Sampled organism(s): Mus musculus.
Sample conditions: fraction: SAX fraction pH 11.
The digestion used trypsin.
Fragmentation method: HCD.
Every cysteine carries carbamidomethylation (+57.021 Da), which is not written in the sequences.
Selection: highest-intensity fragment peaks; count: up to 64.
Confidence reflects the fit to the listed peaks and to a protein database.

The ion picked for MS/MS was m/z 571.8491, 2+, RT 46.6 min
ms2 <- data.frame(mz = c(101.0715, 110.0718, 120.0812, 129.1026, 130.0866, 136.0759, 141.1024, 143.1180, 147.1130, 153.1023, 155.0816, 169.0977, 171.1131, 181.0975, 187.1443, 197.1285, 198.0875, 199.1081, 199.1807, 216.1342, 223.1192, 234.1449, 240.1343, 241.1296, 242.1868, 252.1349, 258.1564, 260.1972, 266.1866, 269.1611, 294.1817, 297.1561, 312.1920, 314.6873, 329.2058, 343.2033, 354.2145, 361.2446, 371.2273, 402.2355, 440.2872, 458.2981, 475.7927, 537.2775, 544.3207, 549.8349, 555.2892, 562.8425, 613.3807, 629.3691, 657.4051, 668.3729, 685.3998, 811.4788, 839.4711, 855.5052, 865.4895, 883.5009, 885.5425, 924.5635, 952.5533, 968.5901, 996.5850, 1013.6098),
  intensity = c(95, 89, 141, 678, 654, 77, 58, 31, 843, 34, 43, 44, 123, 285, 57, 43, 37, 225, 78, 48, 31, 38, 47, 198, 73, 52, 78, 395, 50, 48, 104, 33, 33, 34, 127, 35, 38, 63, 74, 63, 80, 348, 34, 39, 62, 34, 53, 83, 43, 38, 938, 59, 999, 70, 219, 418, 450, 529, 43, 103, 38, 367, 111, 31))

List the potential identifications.
1. TRISNIPTIK, 0.99

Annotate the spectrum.
147.1130 y1, 260.1972 y2, 361.2446 y3, 458.2981 y4, 885.5425 y8, 258.1564 b2, 685.3998 b6, 343.2033 b6++, 883.5009 b8, 996.5850 b9, 129.1026 y1-H2O, 130.0866 y1-NH3, 242.1868 y2-H2O, 440.2872 y4-H2O, 241.1296 b2-NH3, 354.2145 b3-NH3, 555.2892 b5-NH3, 668.3729 b6-NH3, 865.4895 b8-H2O, 657.4051 a6, 855.5052 a8, 968.5901 a9, 562.8425 precursor-H2O++, 171.1131 PT-CO internal, 181.0975 PT-H2O internal, 199.1081 PT internal, 294.1817 IPT-H2O internal, 312.1920 IPT internal